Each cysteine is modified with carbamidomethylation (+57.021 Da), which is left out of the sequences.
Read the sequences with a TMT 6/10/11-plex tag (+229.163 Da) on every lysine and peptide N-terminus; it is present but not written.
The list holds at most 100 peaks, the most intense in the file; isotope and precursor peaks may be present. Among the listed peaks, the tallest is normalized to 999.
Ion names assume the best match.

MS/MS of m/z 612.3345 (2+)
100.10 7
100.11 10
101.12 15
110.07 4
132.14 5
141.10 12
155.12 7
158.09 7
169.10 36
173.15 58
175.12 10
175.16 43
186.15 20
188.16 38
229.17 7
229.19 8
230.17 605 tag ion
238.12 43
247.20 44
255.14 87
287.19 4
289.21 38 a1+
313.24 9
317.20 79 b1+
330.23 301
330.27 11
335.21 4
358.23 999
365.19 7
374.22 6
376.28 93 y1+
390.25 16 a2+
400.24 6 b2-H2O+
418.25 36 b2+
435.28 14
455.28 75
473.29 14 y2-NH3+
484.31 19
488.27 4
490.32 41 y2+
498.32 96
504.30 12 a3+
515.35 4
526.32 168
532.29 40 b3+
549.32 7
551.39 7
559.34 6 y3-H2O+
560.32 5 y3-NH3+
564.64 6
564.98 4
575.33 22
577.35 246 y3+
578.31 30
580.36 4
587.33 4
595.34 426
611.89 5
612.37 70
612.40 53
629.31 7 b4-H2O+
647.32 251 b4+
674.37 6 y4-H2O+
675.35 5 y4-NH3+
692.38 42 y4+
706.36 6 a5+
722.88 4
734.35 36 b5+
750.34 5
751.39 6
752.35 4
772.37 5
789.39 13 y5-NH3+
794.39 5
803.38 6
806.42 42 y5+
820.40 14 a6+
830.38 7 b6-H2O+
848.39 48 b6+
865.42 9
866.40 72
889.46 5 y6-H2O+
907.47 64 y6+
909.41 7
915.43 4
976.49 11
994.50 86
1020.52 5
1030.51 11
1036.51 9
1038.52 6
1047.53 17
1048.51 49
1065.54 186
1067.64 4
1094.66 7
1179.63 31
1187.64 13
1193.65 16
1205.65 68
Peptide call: STNDSNK
Posterior probability: 0.99
PTMs: only the fixed ones | Calculated mass: 1222.6559 Da | Error: -1.2 ppm | Cleavages seen: 6 of 6 | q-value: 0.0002 | Measured neutral mass: 1222.654 Da | Residues the ladder does not order: none

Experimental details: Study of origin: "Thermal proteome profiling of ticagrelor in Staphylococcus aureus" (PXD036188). The sample comes from Staphylococcus aureus. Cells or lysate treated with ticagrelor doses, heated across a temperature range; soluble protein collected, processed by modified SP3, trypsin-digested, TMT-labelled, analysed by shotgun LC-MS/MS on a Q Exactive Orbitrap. Sample conditions: tmt mix: ticagrelor doses and temperatures (2D thermal proteome profiling). The protein sample was treated with trypsin for digestion. Tandem mass spectra were obtained on Q Exactive.